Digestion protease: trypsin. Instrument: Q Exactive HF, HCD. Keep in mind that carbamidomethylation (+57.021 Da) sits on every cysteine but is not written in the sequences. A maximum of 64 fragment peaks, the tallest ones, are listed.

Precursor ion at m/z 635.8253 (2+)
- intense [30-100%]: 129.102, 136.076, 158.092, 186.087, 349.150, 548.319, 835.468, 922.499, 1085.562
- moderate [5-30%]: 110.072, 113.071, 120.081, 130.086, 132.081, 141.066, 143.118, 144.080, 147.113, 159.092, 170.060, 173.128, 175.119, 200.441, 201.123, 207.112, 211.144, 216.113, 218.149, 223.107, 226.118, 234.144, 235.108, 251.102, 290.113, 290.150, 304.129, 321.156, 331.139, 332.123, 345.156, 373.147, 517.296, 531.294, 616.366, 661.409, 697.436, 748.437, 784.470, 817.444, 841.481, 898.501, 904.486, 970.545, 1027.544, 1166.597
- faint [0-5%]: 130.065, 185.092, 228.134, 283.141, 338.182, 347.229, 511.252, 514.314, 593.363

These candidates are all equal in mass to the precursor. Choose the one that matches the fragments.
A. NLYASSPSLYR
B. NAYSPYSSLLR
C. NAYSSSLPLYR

Result: C, NAYSSSLPLYR. Matched ions (b and y): 3 for A, 6 for B and 10 for C.

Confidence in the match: 99%
Fragment assignments: 175.119 [y1 +R], 338.182 [y2 +Y], 548.319 [y4 +PL], 661.409 [y5 +L], 748.437 [y6 +S], 835.468 [y7 +S], 922.499 [y8 +S], 1085.562 [y9 +Y], 186.087 [b2 +NA], 349.150 [b3 +Y], 531.294 [y4-NH3], 904.486 [y8-H2O], 331.139 [b3-H2O], 332.123 [b3-NH3], 158.092 [a2], 321.156 [a3], 173.128 [int SL-CO], 201.123 [int SL], 207.112 [int AY-CO], 211.144 [int LP], 223.107 [int YS-CO], 235.108 [int AY], 251.102 [int YS], 136.076 [Imm-Y]